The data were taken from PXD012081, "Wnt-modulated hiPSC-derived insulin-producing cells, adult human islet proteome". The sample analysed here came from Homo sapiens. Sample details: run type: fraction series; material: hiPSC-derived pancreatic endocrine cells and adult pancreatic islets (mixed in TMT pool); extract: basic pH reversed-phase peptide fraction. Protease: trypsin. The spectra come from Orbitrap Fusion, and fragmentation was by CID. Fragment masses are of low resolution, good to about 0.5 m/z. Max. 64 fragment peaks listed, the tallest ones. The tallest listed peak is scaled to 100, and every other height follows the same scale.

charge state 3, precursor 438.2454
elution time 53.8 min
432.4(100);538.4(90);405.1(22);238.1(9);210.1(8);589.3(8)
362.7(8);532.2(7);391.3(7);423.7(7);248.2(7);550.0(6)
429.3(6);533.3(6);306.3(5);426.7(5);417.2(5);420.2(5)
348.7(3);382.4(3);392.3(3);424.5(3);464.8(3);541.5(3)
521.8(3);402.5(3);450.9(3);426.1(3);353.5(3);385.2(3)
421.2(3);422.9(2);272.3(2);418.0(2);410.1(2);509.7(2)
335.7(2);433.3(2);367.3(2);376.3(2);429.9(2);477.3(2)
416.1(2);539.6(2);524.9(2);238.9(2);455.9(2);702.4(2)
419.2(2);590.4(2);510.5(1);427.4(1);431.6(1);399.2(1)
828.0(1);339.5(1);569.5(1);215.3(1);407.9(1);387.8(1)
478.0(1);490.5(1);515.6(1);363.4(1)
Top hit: [TMT6plex]-NMNLPEIPR
Chance of being right: 85%
PTMs: a TMT 6/10/11-plex tag on the N-terminus; Formula: C54[13C]4H98N15[15N]O16S; Calculated mass: 1311.7172 Da; Precursor error: -2.1 ppm; Cleavages seen: 5 of 8; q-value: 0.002; Source protein: AP-3 complex subunit sigma-1 (AP3S1, Q92572); Precursor neutral mass: 1311.714 Da; Residues whose order the peaks leave open: N1-M2, P5-E6, P8-R9
Ions assigned: 272.3 y2 | 385.2 y3 | 306.3 y5^2 | 362.7 y6^2 | 238.1 b2^2 | 589.3 b3 | 464.8 b6^2 | 367.3 y3-18 | 432.4 precursor-18^3 | 590.4 b3 13C